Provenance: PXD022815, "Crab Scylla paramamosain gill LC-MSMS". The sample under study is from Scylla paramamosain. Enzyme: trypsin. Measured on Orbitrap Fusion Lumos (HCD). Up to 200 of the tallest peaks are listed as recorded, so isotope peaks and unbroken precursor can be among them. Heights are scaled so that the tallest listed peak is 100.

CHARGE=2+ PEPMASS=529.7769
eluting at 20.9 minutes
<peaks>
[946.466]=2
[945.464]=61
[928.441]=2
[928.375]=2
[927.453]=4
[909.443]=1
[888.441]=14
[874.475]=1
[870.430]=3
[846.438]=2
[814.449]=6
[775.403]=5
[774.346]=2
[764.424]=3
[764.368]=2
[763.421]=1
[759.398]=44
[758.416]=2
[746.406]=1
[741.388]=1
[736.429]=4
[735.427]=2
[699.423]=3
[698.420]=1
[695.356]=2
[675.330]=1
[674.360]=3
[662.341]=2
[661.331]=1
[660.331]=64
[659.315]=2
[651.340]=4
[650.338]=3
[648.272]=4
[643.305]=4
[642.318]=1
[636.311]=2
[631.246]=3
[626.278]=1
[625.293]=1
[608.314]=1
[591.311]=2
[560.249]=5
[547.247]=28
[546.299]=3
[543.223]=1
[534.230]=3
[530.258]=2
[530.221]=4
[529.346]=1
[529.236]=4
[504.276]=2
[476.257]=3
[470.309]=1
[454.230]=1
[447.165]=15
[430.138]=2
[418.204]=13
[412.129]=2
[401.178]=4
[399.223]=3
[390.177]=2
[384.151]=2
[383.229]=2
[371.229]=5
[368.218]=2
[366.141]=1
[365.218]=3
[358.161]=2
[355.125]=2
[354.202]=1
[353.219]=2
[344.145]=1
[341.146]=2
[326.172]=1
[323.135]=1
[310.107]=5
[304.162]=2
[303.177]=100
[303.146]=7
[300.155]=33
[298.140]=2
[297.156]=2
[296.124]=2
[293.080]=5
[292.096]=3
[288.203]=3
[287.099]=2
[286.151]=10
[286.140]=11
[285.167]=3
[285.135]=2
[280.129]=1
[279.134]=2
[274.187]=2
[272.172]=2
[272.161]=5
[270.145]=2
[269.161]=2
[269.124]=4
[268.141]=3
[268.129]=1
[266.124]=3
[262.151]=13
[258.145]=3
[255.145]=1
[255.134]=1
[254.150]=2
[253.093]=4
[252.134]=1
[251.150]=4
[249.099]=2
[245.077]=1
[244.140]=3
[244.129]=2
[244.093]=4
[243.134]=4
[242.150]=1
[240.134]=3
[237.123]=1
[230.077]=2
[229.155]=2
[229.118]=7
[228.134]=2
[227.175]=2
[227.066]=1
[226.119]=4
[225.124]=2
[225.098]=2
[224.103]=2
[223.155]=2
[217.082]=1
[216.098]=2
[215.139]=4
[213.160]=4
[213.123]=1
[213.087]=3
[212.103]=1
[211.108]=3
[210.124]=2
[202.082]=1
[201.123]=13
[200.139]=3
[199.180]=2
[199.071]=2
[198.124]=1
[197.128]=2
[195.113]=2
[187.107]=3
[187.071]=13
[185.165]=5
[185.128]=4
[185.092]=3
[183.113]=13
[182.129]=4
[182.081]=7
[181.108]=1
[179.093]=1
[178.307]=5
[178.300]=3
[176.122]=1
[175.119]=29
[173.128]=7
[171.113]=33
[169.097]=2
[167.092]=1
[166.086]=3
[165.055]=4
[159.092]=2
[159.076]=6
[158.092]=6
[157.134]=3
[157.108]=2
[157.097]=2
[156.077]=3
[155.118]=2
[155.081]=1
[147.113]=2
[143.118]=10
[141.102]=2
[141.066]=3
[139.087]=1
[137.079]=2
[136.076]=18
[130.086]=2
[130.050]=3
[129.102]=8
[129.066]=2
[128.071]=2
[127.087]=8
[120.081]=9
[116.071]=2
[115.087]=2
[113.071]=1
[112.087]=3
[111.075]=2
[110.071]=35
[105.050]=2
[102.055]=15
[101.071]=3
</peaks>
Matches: {"LGEVLEDQR": "firm"}
Modified residues: none | Calculated monoisotopic mass: 1057.5404 Da | Explained intensity: 57% | Cleavages seen: 8 of 8 | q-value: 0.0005 | Species: Scylla paramamosain | Neutral mass: 1057.539 Da | Stretches of unproven order: none
Peaks accounted for:
mz,ion
101.071,imm(Q)
102.055,imm(E)
112.087,imm(R-NH3)
143.118,a2
157.108,y1-H2O
158.092,y1-NH3
159.076,internal GE-CO
171.113,b2
175.119,y1
176.122,y1 isotope
185.165,internal VL-CO
187.071,internal GE
201.123,internal EV-CO
211.108,internal EV-H2O
213.160,internal VL
215.139,internal LE-CO
216.098,internal DQ-CO
217.082,internal ED-CO
225.124,internal LE-H2O
227.066,internal ED-H2O
229.118,internal EV
243.134,internal LE
244.093,internal DQ
245.077,internal ED
268.129,internal GEV-H2O
272.161,a3
285.167,y2-H2O
286.140,internal GEV
286.151,y2-NH3
300.155,b3
303.177,y2
358.161,internal LED
371.229,a4
399.223,b4
401.178,y3-NH3
418.204,y3
529.236,y4-H2O
547.247,y4
642.318,y5-H2O
643.305,y5-NH3
660.331,y5
661.331,y5 isotope
741.388,y6-H2O
759.398,y6
870.430,y7-H2O
888.441,y7
927.453,y8-H2O
928.441,y8-NH3
945.464,y8
946.466,y8 isotope